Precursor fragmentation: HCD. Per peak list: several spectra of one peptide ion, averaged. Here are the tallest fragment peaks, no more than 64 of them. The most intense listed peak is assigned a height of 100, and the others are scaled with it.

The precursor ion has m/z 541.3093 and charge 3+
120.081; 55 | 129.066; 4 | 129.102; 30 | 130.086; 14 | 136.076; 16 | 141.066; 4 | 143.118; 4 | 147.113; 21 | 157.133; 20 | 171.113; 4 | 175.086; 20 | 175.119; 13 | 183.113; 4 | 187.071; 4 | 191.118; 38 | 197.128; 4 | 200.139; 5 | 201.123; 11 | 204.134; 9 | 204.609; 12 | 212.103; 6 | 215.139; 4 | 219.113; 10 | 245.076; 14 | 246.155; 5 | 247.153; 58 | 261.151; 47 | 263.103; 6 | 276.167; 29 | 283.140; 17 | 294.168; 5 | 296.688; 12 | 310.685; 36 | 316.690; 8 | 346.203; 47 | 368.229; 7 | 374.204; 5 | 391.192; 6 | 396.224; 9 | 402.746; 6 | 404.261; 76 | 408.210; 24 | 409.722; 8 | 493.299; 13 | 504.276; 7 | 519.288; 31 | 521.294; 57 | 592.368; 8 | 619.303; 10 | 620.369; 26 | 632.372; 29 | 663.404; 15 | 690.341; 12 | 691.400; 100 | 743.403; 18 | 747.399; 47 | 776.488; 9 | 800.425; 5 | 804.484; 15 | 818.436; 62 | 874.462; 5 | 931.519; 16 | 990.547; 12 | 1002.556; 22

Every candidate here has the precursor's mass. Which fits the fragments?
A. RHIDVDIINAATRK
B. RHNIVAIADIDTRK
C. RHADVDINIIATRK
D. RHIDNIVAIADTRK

Candidate B: RHNIVAIADIDTRK.

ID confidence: secure
Fragment matches: 691.40: b6 | 404.26: y3 | 818.44: y7 | 521.29: b4 | 747.40: y6 | 346.20: b6(2+) | 261.15: b4(2+) | 310.69: b5(2+) | 519.29: y4 | 129.10: y1-H2O | 632.37: y5 | 620.37: b5 | 408.21: b3 | 1002.56: y9 | 147.11: y1 | 931.52: y8 | 804.48: b7 | 663.40: a6 | 130.09: y1-NH3 | 493.30: a4 | 204.61: b3(2+) | 990.55: b9 | 776.49: a7 | 316.69: y5(2+) | 409.72: y7(2+) | 592.37: a5 | 402.75: b7(2+) | 294.17: b2 | 374.20: y6(2+) | 800.43: y7-H2O | 143.12: internal VA-CO | 171.11: internal VA | 187.07: internal AD